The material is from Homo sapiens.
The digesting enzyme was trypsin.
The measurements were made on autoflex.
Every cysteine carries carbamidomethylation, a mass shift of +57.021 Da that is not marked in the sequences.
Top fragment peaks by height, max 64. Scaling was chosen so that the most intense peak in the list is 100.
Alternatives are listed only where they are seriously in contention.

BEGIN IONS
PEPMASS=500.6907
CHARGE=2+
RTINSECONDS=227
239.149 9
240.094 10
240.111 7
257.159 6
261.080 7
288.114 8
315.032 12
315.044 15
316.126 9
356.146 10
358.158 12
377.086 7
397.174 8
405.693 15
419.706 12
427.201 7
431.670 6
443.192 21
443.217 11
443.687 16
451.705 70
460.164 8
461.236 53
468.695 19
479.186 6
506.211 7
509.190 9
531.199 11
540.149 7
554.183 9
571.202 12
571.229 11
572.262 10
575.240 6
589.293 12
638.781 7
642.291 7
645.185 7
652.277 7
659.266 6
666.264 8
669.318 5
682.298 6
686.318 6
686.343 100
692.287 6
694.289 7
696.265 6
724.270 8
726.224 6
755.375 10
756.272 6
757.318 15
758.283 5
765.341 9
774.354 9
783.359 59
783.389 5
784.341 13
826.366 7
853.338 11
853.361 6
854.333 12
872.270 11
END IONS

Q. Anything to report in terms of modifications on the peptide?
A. Yes. Present: oxidation on M1 and phosphorylation on S2.

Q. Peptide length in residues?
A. Peptide length = 8 residues.

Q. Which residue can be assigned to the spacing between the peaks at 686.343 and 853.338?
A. Taking the difference yields 166.995, in agreement with serine (S) with phosphorylation, residue mass 166.998.

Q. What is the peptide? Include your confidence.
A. M[+15.9949]S[+79.9663]PQEGQK (99%)

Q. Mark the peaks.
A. y4 461.24, y5 589.29, y6 686.34, y7 853.34, b2 315.04, b4 540.15, b6 726.22, y2-H2O 257.16, y4-H2O 443.22, y5-NH3 572.26, y6-NH3 669.32, y7-H3PO4 755.38, b5-H3PO4 571.23, p-H3PO4++ 451.71, p-CH4SO++ 468.70

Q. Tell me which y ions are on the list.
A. y4, y5, y6 and y7.

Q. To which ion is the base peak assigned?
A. m/z 686.343 = y6; the last 6 residues (PQEGQK), charge 1+.

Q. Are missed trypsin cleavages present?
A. Zero missed sites.